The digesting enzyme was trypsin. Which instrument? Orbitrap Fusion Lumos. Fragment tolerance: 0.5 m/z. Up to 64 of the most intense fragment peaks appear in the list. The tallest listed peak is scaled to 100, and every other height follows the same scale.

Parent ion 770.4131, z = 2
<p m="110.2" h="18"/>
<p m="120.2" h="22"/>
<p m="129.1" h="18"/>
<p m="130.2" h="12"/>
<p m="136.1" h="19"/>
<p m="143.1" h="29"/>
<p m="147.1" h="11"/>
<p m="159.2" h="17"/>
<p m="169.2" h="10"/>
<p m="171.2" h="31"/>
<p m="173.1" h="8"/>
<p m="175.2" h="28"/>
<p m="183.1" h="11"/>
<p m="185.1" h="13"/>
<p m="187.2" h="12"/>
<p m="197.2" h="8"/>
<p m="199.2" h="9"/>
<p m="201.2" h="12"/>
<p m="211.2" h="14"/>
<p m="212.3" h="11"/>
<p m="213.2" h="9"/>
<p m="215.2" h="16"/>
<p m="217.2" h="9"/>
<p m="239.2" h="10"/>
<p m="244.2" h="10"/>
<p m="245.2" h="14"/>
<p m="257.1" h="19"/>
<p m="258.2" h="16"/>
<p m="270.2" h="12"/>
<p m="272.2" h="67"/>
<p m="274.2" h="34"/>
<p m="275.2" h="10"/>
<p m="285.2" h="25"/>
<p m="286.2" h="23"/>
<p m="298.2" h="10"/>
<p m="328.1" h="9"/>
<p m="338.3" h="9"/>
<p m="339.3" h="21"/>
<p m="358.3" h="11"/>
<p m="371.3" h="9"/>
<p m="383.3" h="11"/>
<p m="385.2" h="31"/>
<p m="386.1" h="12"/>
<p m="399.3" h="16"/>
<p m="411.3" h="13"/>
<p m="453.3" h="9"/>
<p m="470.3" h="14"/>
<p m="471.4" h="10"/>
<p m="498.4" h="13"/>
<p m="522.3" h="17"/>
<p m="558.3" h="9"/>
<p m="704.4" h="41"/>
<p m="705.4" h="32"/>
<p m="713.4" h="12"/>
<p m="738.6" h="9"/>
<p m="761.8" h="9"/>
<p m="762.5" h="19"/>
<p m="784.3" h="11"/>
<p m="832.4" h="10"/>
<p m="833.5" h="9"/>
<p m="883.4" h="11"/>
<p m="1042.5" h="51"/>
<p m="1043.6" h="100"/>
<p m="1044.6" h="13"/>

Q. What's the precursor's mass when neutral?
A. Computed: 1538.812 Da. Method: (m/z − 1.00728) × 2.

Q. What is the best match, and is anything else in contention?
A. GIVDLPLQPMSDVR (0.99)

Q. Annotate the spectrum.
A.
1042.5 y9
704.4 y6
274.2 y2
385.2 b4
171.2 b2
143.1 a2
175.2 y1
470.3 a5
498.4 b5
270.2 b3
386.1 b4 M+1
832.4 y7
371.3 y3-H2O

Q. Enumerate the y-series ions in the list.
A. y1, y2, y6, y7 and y9.